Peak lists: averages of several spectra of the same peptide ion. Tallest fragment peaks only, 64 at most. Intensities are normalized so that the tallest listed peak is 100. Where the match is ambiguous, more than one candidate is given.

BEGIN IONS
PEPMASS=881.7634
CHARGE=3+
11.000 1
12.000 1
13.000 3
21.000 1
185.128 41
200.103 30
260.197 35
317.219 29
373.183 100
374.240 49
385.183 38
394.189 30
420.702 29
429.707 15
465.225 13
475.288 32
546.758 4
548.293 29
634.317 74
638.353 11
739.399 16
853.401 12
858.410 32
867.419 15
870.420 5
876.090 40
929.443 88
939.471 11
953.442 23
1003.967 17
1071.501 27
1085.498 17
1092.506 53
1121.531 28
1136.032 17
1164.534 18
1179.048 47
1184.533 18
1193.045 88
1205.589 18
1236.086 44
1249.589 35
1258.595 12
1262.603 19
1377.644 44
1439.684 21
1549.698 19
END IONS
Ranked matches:
#1 RTDAQNTAAYIGNGDRAETYTGGLK	0.99
Mods: none
Formula: C110H175N35O41
Theoretical neutral mass: 2642.2685 Da
Intensity explained: 59%
Protein match: Outer membrane porin C (ompC, P06996)
Position in protein: 223-247
Protein's organism: Escherichia coli
Residues the ladder does not order: R1-D3, A4-T7, G14-D15, A17-E18, L24-K25
Fragment ions: 200.103 int. AQ, 260.197 y2, 317.219 y3, 373.183 b3, 374.240 y4, 385.183 b7-H2O 2+, 394.189 b7 2+, 420.702 b8-H2O 2+, 429.707 b8 2+, 465.225 b9 2+, 475.288 y5, 546.758 b10 2+, 548.293 y10 2+, 634.317 y12 2+, 638.353 y6, 739.399 y7, 858.410 b8, 876.090 prec-NH3 3+, 929.443 b9, 939.471 y9, 1092.506 b10, 1205.589 b11, 1262.603 b12

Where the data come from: Source species: Escherichia coli. Peptides were fragmented with HCD.